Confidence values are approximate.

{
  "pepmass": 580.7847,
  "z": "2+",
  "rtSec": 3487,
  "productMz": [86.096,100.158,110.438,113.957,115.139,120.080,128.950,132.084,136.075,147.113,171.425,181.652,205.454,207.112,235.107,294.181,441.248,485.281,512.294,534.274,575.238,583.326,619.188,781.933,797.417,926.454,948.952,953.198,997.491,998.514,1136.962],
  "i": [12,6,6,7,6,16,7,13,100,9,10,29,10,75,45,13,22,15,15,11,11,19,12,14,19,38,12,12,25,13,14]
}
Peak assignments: {"y1": 147.113, "y2": 294.181, "y3": 441.248, "y5": 583.326, "y7": 797.417, "y8": 926.454, "y9": 997.491, "b2": 235.107, "a2": 207.112, "imm. F": 120.080, "imm. Y": 136.075}
Best candidate: YAEDVAAFFK [0.99]
Modified residues: none | Chemical formula: C56H77N11O16 | Calculated monoisotopic mass: 1159.5550 Da | Mass error: -0.1 ppm | Bond coverage: 7 of 9 | Observed mass: 1159.555 Da | Order taken from the database: D4-V5

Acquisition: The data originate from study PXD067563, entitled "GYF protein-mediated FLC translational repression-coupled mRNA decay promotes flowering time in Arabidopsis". The sample was prepared from Arabidopsis thaliana. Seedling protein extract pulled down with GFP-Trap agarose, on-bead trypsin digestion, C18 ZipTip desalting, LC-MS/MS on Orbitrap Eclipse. The sample: material: seedlings; time: 1 week old; genotype: wild type; treatment: GFP-Trap pull-down; extract: GFP-Trap immunoprecipitate, on-bead digest. Proteins were cut into peptides with trypsin. Acquisition details: instrument Orbitrap Eclipse, fragmentation HCD.